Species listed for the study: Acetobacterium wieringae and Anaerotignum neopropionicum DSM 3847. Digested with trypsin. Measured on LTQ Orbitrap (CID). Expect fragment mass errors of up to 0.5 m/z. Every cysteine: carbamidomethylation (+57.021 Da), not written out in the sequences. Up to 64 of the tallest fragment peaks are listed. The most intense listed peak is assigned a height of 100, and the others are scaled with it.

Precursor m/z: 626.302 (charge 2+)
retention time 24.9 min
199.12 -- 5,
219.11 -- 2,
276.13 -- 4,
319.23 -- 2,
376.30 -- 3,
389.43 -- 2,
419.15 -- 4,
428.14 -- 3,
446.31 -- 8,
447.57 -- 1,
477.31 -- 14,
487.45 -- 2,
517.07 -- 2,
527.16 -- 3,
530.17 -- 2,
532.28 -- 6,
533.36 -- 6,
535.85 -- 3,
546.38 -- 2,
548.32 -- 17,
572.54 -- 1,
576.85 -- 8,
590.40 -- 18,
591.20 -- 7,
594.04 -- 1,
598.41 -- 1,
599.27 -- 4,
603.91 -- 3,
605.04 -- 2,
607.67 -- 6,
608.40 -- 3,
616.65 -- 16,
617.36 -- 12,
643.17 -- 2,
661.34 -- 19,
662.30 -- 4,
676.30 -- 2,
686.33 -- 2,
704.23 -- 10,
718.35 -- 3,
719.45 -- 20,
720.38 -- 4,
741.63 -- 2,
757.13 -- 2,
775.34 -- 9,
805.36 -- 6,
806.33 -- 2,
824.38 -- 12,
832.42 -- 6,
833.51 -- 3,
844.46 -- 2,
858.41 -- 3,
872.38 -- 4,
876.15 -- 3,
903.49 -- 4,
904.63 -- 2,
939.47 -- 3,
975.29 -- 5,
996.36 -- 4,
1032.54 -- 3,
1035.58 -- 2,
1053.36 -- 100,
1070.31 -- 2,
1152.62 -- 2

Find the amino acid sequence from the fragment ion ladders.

A precursor at m/z 626.302 with charge 2+ means a neutral mass of 1250.589 Da.

y ions in order from the C-terminus, measured from water plus a proton (19.018):
y ion 376.30: +357.28 = a gap of unknown composition
y ion 477.31: +101.01 = T
y ion 548.32: +71.01 = A
y ion 661.34: +113.02 = L/I
y ion 824.38: +163.04 = Y
y ion 939.47: +115.09 = D
y ion 996.36: +56.89 = G
y ion 1053.36: +57.00 = G
y ion 1152.62: +99.26 = V
Delta (MH+ - last y): 98.98 = V

b ladder from the N-terminus, baseline proton = 1.007:
b2 199.12: +198.11 = a mass that would fit P + T, or V + V
b ion 428.14: +229.02 = a mass that would fit D + N, or K/Q + T
b ion 704.23: +276.09 = a mass that would fit E + F, or E + M(+15.99), or L/I + Y
b ion 775.34: +71.11 = A

Sequence with mass gaps: VVGGDYLAT[357.28]. I and L are not distinguished.

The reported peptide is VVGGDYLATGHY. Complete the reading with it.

Gap 357.28 -> GHY (357.144)
The whole peptide comes to 1250.593 Da, against 1250.589 measured.

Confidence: 99%
Labelled peaks: 199.12 (b2); 376.30 (y3); 428.14 (b5); 477.31 (y4); 548.32 (y5); 576.85 (y11 2+); 617.36 (p-H2O 2+); 661.34 (y6); 662.30 (y6 13C); 676.30 (a7); 704.23 (b7); 775.34 (b8); 824.38 (y7); 858.41 (b9-H2O); 939.47 (y8); 996.36 (y9); 1053.36 (y10); 1152.62 (y11)